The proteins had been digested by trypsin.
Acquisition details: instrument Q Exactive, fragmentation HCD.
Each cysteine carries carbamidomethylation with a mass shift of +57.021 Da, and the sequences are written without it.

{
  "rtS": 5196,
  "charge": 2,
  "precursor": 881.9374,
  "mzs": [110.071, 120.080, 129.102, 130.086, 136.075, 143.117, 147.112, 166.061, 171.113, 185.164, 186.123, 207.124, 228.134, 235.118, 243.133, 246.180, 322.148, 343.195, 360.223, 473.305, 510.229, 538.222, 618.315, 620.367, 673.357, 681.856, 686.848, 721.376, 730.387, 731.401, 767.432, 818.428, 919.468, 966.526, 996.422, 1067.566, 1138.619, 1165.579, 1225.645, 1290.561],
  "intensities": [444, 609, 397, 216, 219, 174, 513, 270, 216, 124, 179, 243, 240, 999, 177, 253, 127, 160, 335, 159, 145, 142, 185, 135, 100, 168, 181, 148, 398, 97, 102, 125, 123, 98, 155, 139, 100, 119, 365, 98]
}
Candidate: TSDPHSATAQFFINVK
Est. probability: 99%
Calculated monoisotopic mass: 1761.8686 Da
Precursor error: -4.7 ppm
Explained intensity: 76%
Backbone bonds with an ion: 12 of 15
Order not fixed by the main ion series: T1-D3, A9-Q10
Identified fragments: y1 147.112, y2 246.180, y3 360.223, y4 473.305, y5 620.367, y6 767.432, y8 966.526, y9 1067.566, y10 1138.619, y11 1225.645, y12²⁺ 681.856, y13²⁺ 730.387, b5 538.222, b10 996.422, b12 1290.561, y1-H2O 129.102, y1-NH3 130.086, y3-NH3 343.195, y12-NH3²⁺ 673.357, y13-H2O²⁺ 721.376, a5 510.229, internal-PH-CO 207.124, internal-IN 228.134, internal-PH 235.118, internal-PHS 322.148, imm(H) 110.071, imm(F) 120.080